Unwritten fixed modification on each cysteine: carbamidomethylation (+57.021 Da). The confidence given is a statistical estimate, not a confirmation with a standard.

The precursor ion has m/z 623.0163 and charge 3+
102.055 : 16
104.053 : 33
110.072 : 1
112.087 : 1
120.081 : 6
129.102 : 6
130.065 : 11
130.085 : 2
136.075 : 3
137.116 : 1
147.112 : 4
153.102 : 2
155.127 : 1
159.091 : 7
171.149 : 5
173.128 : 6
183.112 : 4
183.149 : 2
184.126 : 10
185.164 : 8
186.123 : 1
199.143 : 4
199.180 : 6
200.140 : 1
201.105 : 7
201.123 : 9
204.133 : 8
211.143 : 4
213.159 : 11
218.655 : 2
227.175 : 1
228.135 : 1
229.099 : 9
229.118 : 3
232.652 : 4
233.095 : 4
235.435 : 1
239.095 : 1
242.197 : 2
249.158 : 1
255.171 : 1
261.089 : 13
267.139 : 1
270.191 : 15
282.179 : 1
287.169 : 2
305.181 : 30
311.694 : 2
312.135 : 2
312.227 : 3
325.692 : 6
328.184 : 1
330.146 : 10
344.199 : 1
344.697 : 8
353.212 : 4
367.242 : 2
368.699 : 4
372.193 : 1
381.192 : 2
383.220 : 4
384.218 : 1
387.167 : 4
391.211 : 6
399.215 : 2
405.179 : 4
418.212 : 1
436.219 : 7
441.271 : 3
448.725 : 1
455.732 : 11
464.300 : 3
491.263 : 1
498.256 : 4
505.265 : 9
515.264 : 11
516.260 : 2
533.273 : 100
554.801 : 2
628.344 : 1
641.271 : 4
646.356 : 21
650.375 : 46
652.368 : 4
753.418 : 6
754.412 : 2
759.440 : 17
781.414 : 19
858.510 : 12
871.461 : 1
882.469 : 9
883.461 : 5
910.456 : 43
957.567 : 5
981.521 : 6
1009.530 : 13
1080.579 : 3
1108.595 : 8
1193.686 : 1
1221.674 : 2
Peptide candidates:
1) RIPPWMEVVLIPMTGK, probability 99%
Calculated monoisotopic mass: 1866.0260 Da | Matched intensity: 83% | Cleavages seen: 14 of 15 | Protein match: DNA-directed RNA polymerase I subunit RPA2 (POLR1B, Q9H9Y6) | Protein's organism: Homo sapiens | Measured neutral mass: 1866.027 Da | Residues whose order the peaks leave open: R1-I2
Marked peaks: 102.06 = imm E, 104.05 = imm M, 112.09 = imm R-NH3, 129.10 = y1-H2O, 130.09 = y1-NH3, 147.11 = y1, 159.09 = imm W, 171.15 = internal-VV-CO, 183.15 = internal-IP-CO, 184.13 = b3++, 185.16 = internal-VL-CO, 186.12 = y2-H2O, 199.14 = internal-VV, 199.18 = internal-LI-CO, 201.11 = internal-PM-CO, 201.12 = internal-EV-CO, 204.13 = y2, 211.14 = internal-IP, 213.16 = internal-VL, 227.18 = internal-LI, 229.10 = internal-PM, 229.12 = internal-EV, 232.65 = b4++, 233.10 = internal-MT, 242.20 = a2, 261.09 = internal-ME, 267.14 = y5++, 270.19 = b2, 287.17 = y3-H2O, 305.18 = y3, 312.14 = internal-PMT-H2O, 312.23 = internal-VVL, 325.69 = b5++, 328.18 = internal-EVV, 330.15 = internal-PMT, 367.24 = b3, 381.19 = internal-PPW, 387.17 = internal-PMTG, 391.21 = b6++, 418.21 = y4-H2O, 436.22 = y4, 441.27 = internal-EVVL, 455.73 = b7++, 464.30 = b4, 505.27 = b8++, 515.26 = y5-H2O, 533.27 = y5, 554.80 = b9++, 628.34 = y6-H2O, 641.27 = internal-PPWME, 646.36 = y6, 650.38 = b5, 753.42 = a6, 759.44 = y7, 781.41 = b6, 858.51 = y8, 910.46 = b7, 1009.53 = b8, 1108.60 = b9, 1193.69 = a10, 1221.67 = b10

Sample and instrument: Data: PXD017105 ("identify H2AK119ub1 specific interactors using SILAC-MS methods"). The specimen is from Homo sapiens. Recorded for this sample: strain: HEK293T; material: nuclear extract pull-down; extract: mononucleosome pull-down, in-gel digest; bait: H2AK119ub1 mononucleosome and unmodified H2A mononucleosome mixed. The proteins underwent trypsin digestion. Acquired on Q Exactive with HCD.